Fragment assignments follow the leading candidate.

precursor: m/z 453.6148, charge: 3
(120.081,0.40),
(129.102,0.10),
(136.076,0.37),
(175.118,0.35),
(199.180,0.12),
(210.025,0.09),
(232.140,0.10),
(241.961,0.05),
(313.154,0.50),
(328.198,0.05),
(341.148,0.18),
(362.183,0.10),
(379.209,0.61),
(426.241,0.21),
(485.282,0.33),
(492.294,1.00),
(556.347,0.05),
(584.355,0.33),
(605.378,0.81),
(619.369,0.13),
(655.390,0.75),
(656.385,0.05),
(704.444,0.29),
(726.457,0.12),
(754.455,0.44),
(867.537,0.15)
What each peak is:
  120.081 immonium F
  175.118 y1+
  232.140 y2+
  328.198 b6++
  362.183 y3-NH3+
  379.209 y3+
  485.282 b4+
  492.294 y4+
  584.355 b5+
  605.378 y5+
  655.390 b6+
  704.444 y6+
  726.457 a7+
  754.455 b7+
  867.537 b8+
Suggested sequence: SRLQVAVLIFGR (prob. 0.50); SRIQVAVLIFGR (prob. 0.50)
I/L variants: identical fragment masses.
Measured neutral mass: 1357.823 Da

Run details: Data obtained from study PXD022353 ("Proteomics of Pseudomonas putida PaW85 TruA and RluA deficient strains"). The sample under study is from Pseudomonas putida KT2440. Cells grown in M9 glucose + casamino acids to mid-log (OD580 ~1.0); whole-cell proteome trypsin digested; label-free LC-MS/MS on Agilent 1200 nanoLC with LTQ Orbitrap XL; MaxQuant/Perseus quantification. Sample details: strain: PaW85 (KT2440 isogenic); material: whole cells; genotype: truA deletion; medium: M9 glucose + casamino acids; time: mid-log phase. Digested with trypsin. The experiment used LTQ Orbitrap XL as its mass spectrometer.